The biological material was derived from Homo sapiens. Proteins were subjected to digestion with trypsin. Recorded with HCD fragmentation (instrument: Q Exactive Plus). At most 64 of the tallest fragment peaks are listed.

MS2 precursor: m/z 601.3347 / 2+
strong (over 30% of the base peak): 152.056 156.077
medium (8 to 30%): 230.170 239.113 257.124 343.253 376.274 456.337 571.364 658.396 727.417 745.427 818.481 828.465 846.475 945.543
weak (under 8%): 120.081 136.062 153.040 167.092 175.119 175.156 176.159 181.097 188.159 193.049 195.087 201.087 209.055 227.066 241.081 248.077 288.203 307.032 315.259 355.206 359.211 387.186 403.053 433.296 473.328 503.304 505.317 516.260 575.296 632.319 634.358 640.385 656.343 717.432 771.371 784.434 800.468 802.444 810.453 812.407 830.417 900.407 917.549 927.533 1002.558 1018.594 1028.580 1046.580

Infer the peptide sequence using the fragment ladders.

The precursor, m/z 601.3347 with charge state 2+, has neutral mass 1200.655 Da.

b ions read from the N-terminal end; the starting point is a proton (1.007):
b1 343.253: +342.246 = L/I with the terminal +229.16
b2 456.337: +113.084 = L/I
b3 571.364: +115.027 = D
b4 658.396: +87.032 = S
b5 745.427: +87.031 = S
b6 846.475: +101.048 = T
b7 945.543: +99.068 = V
What is left from the last b ion to MH+ less water: 238.11 = tentatively H + T, order unknown

These singly charged ions give only part of the sequence: [+229.1629]-LLDSSTV(238.11 Da). Leu and Ile weigh the same, so both are written L.

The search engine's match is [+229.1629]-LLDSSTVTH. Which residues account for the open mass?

238.11 Da is TH, whose residues add up to 238.107.
Calculated mass 1200.655 Da; observed 1200.655 Da.

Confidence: almost certain, 99%
Matched peaks:
mz,ion
156.08,y1
257.12,y2
343.25,b1
456.34,b2
571.36,b3
658.40,b4
745.43,b5
846.48,b6
945.54,b7
239.11,y2-H2O
640.39,b4-H2O
727.42,b5-H2O
828.47,b6-H2O
927.53,b7-H2O
1028.58,b8-H2O
315.26,a1
717.43,a5
818.48,a6
917.55,a7
230.17,intact tag